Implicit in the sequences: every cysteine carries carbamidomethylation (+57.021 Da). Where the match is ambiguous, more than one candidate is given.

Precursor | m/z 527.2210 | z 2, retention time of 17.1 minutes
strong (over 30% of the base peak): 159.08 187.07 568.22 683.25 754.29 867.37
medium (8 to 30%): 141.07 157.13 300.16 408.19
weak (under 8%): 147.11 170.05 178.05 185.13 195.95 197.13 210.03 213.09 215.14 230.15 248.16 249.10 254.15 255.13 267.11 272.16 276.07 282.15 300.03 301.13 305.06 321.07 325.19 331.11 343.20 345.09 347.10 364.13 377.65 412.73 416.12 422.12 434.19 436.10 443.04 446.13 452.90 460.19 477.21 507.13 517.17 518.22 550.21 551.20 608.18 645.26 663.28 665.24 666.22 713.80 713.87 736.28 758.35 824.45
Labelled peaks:
* 147.11 = y1 +K
* 248.16 = y2 +T
* 408.19 = y3 +C
* 568.22 = y4 +C
* 683.25 = y5 +D
* 754.29 = y6 +A
* 377.65 = y6 2+
* 867.37 = y7 +L
* 434.19 = y7 2+
* 187.07 = b2 +GE
* 300.16 = b3 +L
* 230.15 = y2-H2O
* 550.21 = y4-H2O
* 551.20 = y4-NH3
* 665.24 = y5-H2O
* 666.22 = y5-NH3
* 736.28 = y6-H2O
* 282.15 = b3-H2O
* 159.08 = a2
* 272.16 = a3
* 518.22 = prec-H2O 2+
* 157.13 = int. LA-CO
* 185.13 = int. LA
* 276.07 = int. DC
* 321.07 = int. CC
* 347.10 = int. ADC
* 422.12 = int. CCT
* 436.10 = int. DCC
* 460.19 = int. LADC
* 507.13 = int. ADCC
Leading candidate: GELADCCTK (confidence 99%)
Modified residues: only the fixed ones
Calculated mass: 1052.4267 Da
Share of listed intensity explained: 82%
Bonds covered: 7 of 8
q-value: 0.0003
Taxon: Mus musculus
Specificity: one end was not made by the enzyme
Order taken from the database: G1-E2

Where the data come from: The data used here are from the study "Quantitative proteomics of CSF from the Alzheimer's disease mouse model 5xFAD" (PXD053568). The sample was sourced from Mus musculus. The study tests how amyloid pathology in the 5xFAD Alzheimer's disease mouse model changes the cerebrospinal fluid proteome, using an improved CSF collection method. CSF from 7-month-old 5xFAD mice and wild-type littermates (n = 5 each) was analysed by label-free LC-MS/MS with both data-dependent and data-independent acquisition. Recorded for this sample: material: cerebrospinal fluid. For digestion, trypsin was used. Measured on Q Exactive HF (HCD).